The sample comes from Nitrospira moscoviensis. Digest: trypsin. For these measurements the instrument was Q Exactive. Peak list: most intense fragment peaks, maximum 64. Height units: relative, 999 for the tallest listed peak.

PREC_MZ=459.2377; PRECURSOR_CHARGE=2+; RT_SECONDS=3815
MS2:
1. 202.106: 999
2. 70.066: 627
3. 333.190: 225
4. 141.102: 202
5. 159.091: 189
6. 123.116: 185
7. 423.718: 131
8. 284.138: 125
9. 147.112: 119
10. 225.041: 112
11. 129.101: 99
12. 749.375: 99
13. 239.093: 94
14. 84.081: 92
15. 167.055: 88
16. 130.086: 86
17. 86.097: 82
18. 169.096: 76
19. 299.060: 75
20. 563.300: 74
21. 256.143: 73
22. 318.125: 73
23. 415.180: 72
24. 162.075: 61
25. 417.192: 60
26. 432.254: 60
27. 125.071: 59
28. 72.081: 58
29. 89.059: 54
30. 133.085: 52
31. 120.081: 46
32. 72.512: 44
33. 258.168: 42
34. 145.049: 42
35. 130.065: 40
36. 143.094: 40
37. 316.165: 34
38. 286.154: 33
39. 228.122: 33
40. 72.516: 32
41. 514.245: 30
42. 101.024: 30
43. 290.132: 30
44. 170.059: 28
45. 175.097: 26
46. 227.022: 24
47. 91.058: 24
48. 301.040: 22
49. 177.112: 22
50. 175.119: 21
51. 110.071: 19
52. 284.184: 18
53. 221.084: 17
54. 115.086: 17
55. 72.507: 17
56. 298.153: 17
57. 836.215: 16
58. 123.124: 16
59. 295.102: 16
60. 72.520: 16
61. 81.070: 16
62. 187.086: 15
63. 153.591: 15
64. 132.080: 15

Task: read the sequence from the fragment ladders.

Precursor m/z 459.2377, charge 2+, neutral mass 916.461 Da.

The y-ion series, read from the C-terminus, with a start of 19.018 (water plus a proton):
y1 147.112: +128.094 = K
y2 333.190: +186.078 = W
y3 432.254: +99.064 = V
y4 563.300: +131.046 = M
y5 749.375: +186.075 = W
Subtract the last y ion from the whole peptide (MH+): 168.09 = maybe A + P; order not shown

What the steps support is {168.09}WMVWK; they leave the rest open.

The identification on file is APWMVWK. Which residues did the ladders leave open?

168.09: AP, 168.090 by calculation
Its calculated mass is 916.463 Da, and the precursor gives 916.461.

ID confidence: very strong, 99%
Fragment matches: 70.07 is imm P, 333.19 is y2, 141.10 is a2, 159.09 is imm W, 423.72 is y6²⁺, 147.11 is y1, 129.10 is y1-H2O, 749.38 is y5, 84.08 is imm K-NH3, 130.09 is y1-NH3, 169.10 is b2, 563.30 is y4, 415.18 is int. PWM, 417.19 is int. WMV, 432.25 is y3, 72.08 is imm V, 316.17 is y2-NH3, 514.25 is int. PWMV